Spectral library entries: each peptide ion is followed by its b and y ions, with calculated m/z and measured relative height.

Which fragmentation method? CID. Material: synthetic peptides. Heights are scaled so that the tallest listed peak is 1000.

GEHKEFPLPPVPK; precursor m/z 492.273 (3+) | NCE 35
147.1128 16 <y1>
172.1206 3 <y3 2+>
187.0713 18 <b2>
220.6470 5 <y4 2+>
244.1656 82 <y2>
269.1734 179 <y5 2+>
291.1375 5 <b5 2+>
324.1302 25 <b3>
343.2340 10 <y3>
364.6718 135 <b6 2+>
374.2418 153 <y7 2+>
413.1981 127 <b7 2+>
440.2867 97 <y4>
447.7760 74 <y8 2+>
452.2252 51 <b4>
469.7402 970 <b8 2+>
512.2973 9 <y9 2+>
518.2665 103 <b9 2+>
537.3395 1000 <y5>
566.7929 13 <b10 2+>
576.3448 31 <y10 2+>
581.2678 35 <b5>
616.3271 196 <b11 2+>
644.8743 90 <y11 2+>
650.4236 67 <y6>
664.8535 23 <b12 2+>
709.3956 31 <y12 2+>
728.3362 143 <b6>
747.4763 98 <y7>
825.3890 8 <b7>
894.5447 4 <y8>
938.4730 102 <b8>
1023.5873 4 <y9>
1035.5258 4 <b9>

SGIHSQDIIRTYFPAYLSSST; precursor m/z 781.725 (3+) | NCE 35
258.1448 82 <b3>
294.1296 32 <y3>
305.6508 5 <b6 2+>
363.1643 31 <b7 2+>
381.1616 76 <y4>
395.2037 24 <b4>
419.7063 15 <b8 2+>
476.2484 30 <b9 2+>
482.2358 21 <b5>
494.2457 142 <y5>
554.2989 117 <b10 2+>
610.2944 144 <b6>
657.3090 148 <y6>
686.3544 424 <b12 2+>
696.8433 93 <y12 2+>
725.3213 192 <b7>
728.3461 127 <y7>
753.3854 188 <y13 2+>
759.8886 1000 <b13 2+>
825.3989 314 <y8>
838.4053 9 <b8>
843.9335 231 <b15 2+>
925.4652 896 <b16 2+>
931.4702 38 <y16 2+>
951.4894 35 <b9>
972.4673 125 <y9>
974.9862 56 <y17 2+>
1043.5156 28 <y18 2+>
1100.0576 32 <y19 2+>
1107.5906 43 <b10>
1112.5553 109 <b20 2+>
1128.5684 26 <y20 2+>
1135.5306 14 <y10>
1208.6382 7 <b11>
1236.5782 28 <y11>
1371.7015 11 <b12>
1392.6794 12 <y12>
1518.7699 35 <b13>

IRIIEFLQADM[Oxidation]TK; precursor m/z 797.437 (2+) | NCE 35
248.1605 41 <y2>
270.1924 98 <b2>
355.1629 26 <y6 2+>
383.2765 70 <b3>
395.1959 276 <y3>
443.2815 57 <b7 2+>
485.2391 45 <y8 2+>
496.3606 148 <b4>
507.3108 18 <b8 2+>
510.2228 120 <y4>
542.8293 19 <b9 2+>
549.7604 19 <y9 2+>
581.2599 277 <y5>
600.3428 44 <b10 2+>
606.3025 39 <y10 2+>
625.4032 407 <b5>
662.8445 48 <y11 2+>
673.8605 71 <b11 2+>
709.3185 193 <y6>
724.3843 118 <b12 2+>
740.8951 130 <y12 2+>
772.4716 281 <b6>
822.4026 173 <y7>
885.5557 488 <b7>
969.4710 303 <y8>
1013.6143 513 <b8>
1084.6514 331 <b9>
1098.5135 151 <y9>
1199.6783 1000 <b10>
1211.5977 76 <y10>
1324.6818 87 <y11>
1346.7137 129 <b11>
1447.7614 123 <b12>